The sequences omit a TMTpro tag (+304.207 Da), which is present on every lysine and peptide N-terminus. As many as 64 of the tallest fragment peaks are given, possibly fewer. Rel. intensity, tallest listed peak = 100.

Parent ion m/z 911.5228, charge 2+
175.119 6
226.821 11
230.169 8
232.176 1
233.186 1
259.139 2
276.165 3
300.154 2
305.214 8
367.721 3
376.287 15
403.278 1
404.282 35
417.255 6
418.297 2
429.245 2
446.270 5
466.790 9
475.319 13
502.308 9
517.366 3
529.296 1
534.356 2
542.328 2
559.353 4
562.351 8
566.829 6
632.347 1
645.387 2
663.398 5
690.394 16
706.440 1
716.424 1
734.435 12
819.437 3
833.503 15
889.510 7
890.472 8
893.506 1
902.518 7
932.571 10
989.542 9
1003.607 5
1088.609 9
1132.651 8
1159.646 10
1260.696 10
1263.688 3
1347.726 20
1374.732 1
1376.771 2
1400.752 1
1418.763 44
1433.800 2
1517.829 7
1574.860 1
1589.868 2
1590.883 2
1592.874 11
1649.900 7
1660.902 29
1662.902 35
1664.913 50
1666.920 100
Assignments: 175.119: y1, 276.165: y2, 446.270: y4, 559.353: y5, 690.394: y6, 819.437: y7, 890.472: y8, 989.542: y9, 1088.609: y10, 1159.646: y11, 1260.696: y12, 1347.726: y13, 1418.763: y14, 404.282: b1, 475.319: b2, 562.351: b3, 663.398: b4, 734.435: b5, 833.503: b6, 932.571: b7, 1003.607: b8, 1132.651: b9, 1263.688: b10, 1376.771: b11, 1433.800: b12, 259.139: y2-NH3, 429.245: y4-NH3, 542.328: y5-NH3, 1400.752: y14-H2O, 645.387: b4-H2O, 716.424: b5-H2O, 376.287: a1, 534.356: a3, 706.440: a5, 902.518: prec-H2O++, 300.154: internal-VAE, 305.214: cleaved tag
Candidate peptides:
1. VASTAVVAEMLGLTR	99%
Mods: only the fixed ones
Precursor error: -2.4 ppm
Intensity explained: 49%
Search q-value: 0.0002
Precursor neutral mass: 1821.031 Da
Residues the ladder does not order: none

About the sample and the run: The proteins underwent trypsin digestion. The instrument used was Orbitrap Fusion Lumos.